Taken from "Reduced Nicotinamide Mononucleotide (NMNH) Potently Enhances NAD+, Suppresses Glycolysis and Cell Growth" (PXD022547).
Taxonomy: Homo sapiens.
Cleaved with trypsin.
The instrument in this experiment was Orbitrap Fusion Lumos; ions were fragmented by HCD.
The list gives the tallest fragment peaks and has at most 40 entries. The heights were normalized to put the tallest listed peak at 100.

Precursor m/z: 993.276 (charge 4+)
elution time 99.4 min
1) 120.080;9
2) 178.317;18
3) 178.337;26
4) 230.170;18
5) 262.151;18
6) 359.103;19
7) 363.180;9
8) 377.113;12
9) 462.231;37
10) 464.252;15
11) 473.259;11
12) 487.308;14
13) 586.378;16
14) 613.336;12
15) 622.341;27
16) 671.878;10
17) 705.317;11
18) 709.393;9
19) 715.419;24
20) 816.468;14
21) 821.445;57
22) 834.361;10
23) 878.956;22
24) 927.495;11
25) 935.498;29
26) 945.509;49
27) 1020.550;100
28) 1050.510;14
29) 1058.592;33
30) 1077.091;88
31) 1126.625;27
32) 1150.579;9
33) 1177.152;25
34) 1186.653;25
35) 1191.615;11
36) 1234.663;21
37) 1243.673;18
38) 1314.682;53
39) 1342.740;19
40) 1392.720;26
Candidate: K[+229.1629]EVETELQGVC[+57.0215]DTVLGLLDSHLIK[+229.1629]EAGDAESR
Posterior probability: 0.40
Close rivals: EK[+229.1629]VETELQGVC[+57.0215]DTVLGLLDSHLIK[+229.1629]EAGDAESR (0.35)
Two adjacent residues could be the other way round.
Peaks accounted for (top candidate): intact tag at 230.170, y2 at 262.151, int. C[+57.0215]DT-H2O at 359.103, int. C[+57.0215]DT at 377.113, y4 at 462.231, b6-H2O++ at 464.252, b6++ at 473.259, b2 at 487.308, b3 at 586.378, b9-H2O++ at 613.336, b9++ at 622.341, b10++ at 671.878, y7 at 705.317, y11++ at 709.393, b4 at 715.419, b5 at 816.468, y13++ at 821.445, y8 at 834.361, y14++ at 878.956, b6-H2O at 927.495, y15++ at 935.498, b6 at 945.509, y17++ at 1020.550, b7 at 1058.592, y18++ at 1077.091, y19++ at 1126.625, y20++ at 1177.152, b8 at 1186.653, y9 at 1191.615, y21++ at 1234.663, b9 at 1243.673, y22++ at 1314.682, b10 at 1342.740, y24++ at 1392.720